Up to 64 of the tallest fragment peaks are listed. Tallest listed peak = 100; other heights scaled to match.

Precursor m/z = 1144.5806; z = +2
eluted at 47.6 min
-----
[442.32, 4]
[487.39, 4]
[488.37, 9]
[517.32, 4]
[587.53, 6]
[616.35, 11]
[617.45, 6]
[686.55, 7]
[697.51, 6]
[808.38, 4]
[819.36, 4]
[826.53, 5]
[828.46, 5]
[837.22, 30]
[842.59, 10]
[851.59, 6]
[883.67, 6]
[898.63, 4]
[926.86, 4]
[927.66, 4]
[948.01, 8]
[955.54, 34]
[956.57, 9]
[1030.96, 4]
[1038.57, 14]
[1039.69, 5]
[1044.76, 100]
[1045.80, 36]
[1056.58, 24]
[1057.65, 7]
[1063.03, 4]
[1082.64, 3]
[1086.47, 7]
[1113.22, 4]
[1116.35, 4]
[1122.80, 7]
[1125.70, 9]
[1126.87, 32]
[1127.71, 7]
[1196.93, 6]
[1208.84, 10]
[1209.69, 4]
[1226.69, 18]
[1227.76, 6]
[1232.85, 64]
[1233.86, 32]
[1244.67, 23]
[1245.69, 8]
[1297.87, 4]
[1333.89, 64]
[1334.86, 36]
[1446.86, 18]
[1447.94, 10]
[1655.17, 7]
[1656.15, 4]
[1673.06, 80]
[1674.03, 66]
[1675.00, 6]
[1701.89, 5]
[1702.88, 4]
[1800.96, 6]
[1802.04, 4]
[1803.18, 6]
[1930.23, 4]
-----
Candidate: VEEQ[Deamidated]EPELTSTPNFVVEVIK (probable)
Bond coverage: 9 of 19 | Protein match: Complement component 1 Q subcomponent-binding protein, mitochondrial (C1QBP, Q07021) | Position in protein: 155-174 | Precursor neutral mass: 2287.147 Da
Explained peaks: 487.39: b4 | 488.37: y4 | 587.53: y5 | 616.35: b5 | 686.55: y6 | 837.22: y15 2+ | 842.59: b7 | 927.66: a8 | 955.54: b8 | 956.57: b8 isotope | 1038.57: b9-H2O | 1044.76: y9 | 1045.80: y9 isotope | 1056.58: b9 | 1057.65: b9 isotope | 1125.70: b10-H2O | 1226.69: b11-H2O | 1232.85: y11 | 1233.86: y11 isotope | 1244.67: b11 | 1245.69: b11 isotope | 1333.89: y12 | 1334.86: y12 isotope | 1446.86: y13 | 1447.94: y13 isotope | 1655.17: y15-H2O | 1656.15: y15-H2O isotope | 1673.06: y15 | 1674.03: y15 isotope | 1701.89: b15 | 1702.88: b15 isotope | 1800.96: b16

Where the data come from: The sample is from Homo sapiens. CARPID: dCasRx-guided biotin ligase labelling of lncRNA-proximal proteins in HEK293T cells, streptavidin enrichment of biotinylated proteins, digestion and quantitative LC-MS/MS. Sample details: strain: HEK293T; material: cells; treatment: bait: MALAT1-targeting guide RNA; method: CARPID proximity labelling, LC-MS/MS. Proteins were digested with trypsin. Low-resolution MS/MS; allow 0.5 m/z on fragment masses.